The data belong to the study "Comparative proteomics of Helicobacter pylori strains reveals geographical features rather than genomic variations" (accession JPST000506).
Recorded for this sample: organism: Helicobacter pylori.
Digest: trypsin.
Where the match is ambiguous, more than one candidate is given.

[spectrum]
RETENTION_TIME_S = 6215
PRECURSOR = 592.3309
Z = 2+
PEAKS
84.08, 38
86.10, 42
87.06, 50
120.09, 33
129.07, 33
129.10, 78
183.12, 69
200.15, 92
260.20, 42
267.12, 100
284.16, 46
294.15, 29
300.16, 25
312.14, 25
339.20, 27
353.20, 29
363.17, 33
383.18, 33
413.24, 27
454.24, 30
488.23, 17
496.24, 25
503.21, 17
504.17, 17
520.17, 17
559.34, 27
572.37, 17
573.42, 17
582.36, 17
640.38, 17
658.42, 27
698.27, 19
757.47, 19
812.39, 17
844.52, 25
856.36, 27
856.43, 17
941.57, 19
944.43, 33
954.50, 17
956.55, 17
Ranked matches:
#1 GANPSVVN(deam)AILK | 85%
Modifications: deamidation on N8 | Molecular formula: C52H90N14O17 | Monoisotopic mass: 1182.6608 Da | Mass error: -11.5 ppm | Cleavages seen: 6 of 11 | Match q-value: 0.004 | From protein: Aspartyl/glutamyl-tRNA(Asn/Gln) amidotransferase subunit B (gatB, O25372) | Residues: 459-470 | Protein's organism: Helicobacter pylori
Interpreted peaks: 87.06: imm(N), 129.10: y1-H2O, 260.20: y2, 559.34: y5, 658.42: y6, 757.47: y7, 844.52: y8, 941.57: y9